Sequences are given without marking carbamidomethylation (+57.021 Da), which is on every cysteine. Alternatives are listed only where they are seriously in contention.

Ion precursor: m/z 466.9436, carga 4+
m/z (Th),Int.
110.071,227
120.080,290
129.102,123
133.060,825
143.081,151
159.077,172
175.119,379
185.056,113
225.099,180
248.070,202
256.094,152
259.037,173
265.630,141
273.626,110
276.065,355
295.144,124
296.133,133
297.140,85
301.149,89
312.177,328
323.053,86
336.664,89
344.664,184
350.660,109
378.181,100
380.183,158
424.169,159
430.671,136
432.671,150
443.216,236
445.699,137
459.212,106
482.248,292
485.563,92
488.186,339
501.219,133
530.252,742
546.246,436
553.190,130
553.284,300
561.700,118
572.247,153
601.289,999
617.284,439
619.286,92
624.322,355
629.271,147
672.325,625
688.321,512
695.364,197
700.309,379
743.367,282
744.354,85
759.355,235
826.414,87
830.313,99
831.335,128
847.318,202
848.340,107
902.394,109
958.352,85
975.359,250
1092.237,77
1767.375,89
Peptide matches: {"DCASHFEQMAAASM[Oxidation]HR": 0.75, "DCASHFEQM[Oxidation]AAASMHR": 0.25}
The doubt is over which residue is modified.
Source protein: Sulfhydryl oxidase 1 (QSOX1, O00391)
Assigned peaks for the leading candidate: y1 at 175.119; y2 at 312.177; y3 at 459.212; y4 at 546.246; y4(2+) at 273.626; y5 at 617.284; y6 at 688.321; y6(2+) at 344.664; y7 at 759.355; y7(2+) at 380.183; y8(2+) at 445.699; b2 at 276.065; b8 at 975.359; b8(2+) at 488.186; y4-CH4SO at 482.248; y5-CH4SO at 553.284; y6-CH4SO at 624.322; y9-NH3(2+) at 501.219; b5-H2O at 553.190; a2 at 248.070; internal-ASH at 296.133; internal-AAAS at 301.149; immonium H at 110.071; immonium F at 120.080

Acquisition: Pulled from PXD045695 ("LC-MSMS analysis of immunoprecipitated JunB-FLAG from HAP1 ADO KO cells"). Taxon: Homo sapiens. Experimental condition: strain: HAP1; material: cells; genotype: ADO knockout, transfected with JUNB-FLAG plasmid; health: chronic myelogenous leukemia derived cell line; treatment: non-targeting control siRNA; dose: 25 nM siRNA; medium: IMDM; extract: JUNB-FLAG immunoprecipitation (Flag-Trap), Arg-C digest. The mass spectrometer used was Orbitrap Eclipse, with HCD as the fragmentation method.